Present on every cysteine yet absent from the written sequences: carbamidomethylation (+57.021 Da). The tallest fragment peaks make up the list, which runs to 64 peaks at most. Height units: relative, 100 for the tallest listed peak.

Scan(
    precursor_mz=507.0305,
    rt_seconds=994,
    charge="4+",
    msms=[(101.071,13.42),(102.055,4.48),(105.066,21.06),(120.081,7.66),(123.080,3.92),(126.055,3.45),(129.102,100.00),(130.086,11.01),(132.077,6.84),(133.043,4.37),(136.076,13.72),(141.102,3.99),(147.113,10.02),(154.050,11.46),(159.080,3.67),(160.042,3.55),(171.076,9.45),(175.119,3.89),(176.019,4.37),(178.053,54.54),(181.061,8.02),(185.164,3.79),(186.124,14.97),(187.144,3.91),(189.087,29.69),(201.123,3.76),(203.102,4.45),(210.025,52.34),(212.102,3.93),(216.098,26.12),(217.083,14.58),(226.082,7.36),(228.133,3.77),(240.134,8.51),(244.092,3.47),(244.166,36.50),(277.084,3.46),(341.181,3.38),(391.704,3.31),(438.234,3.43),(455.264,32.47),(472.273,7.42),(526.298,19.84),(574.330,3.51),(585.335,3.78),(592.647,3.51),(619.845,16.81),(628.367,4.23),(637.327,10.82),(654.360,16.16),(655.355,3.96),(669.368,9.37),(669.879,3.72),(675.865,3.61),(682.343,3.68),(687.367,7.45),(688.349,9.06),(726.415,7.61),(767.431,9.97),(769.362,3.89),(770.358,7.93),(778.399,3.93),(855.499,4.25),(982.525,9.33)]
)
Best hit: SQ[Deamidated]TEKLVAGKSQIQAPNPK [probable]
Modified residues: deamidation on Q2; Chemical formula: C87H149N25O30; Calculated mass: 2024.0902 Da; Precursor error: +1.3 ppm
Fragment annotation: 101.071 is imm. Q, 102.055 is imm. E, 129.102 is y1-H2O, 130.086 is y1-NH3, 147.113 is y1, 189.087 is a2, 217.083 is b2, 228.133 is y4^2, 244.166 is y2, 341.181 is y3-NH3, 438.234 is y4-NH3, 455.264 is y4, 472.273 is int(TEKL), 526.298 is y5, 619.845 is y12^2, 637.327 is y6-NH3, 654.360 is y6, 669.368 is y13^2, 688.349 is b6, 767.431 is y7, 982.525 is y9

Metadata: Sample from Homo sapiens. Experimental condition: material: ejaculated spermatozoa. MS2 fragmentation method: HCD.